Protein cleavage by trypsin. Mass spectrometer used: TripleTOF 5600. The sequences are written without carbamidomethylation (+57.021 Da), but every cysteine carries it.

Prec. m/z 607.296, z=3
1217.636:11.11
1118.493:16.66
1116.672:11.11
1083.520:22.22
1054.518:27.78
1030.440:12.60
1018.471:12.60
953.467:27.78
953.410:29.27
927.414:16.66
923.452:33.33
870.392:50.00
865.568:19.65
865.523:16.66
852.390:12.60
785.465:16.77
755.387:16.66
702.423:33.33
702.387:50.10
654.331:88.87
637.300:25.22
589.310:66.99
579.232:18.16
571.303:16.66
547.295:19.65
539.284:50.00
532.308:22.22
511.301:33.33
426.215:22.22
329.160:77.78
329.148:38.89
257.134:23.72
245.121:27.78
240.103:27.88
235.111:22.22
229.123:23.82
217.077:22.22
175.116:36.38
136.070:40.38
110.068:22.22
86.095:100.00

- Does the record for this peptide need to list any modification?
  Yes, list oxidation on M10.

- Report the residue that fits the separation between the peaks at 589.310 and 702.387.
  gap=113.077; residue=leucine or isoleucine (L/I); residue mass=113.084

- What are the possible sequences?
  {"RGDPLDTDTM(+15.99)IGAQASR": 0.99}

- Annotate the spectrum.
  86.095 (imm(L/I)), 175.116 (y1), 245.121 (y2-NH3), 329.160 (b3), 426.215 (b4), 511.301 (a5), 539.284 (b5), 571.303 (y6-H2O), 589.310 (y6), 637.300 (b6-NH3), 654.331 (b6), 702.387 (y7), 755.387 (b7), 852.390 (b8-H2O), 870.392 (b8), 1118.493 (b10)

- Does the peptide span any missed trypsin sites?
  No cut occurred after R1, so the count is 1.

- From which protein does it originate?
  Aldehyde dehydrogenase (aldB_3, A0A2X3F3K3), residues 330 to 346 (other genes whose proteins hold it: 9).

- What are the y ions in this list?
  y1, y6 and y7.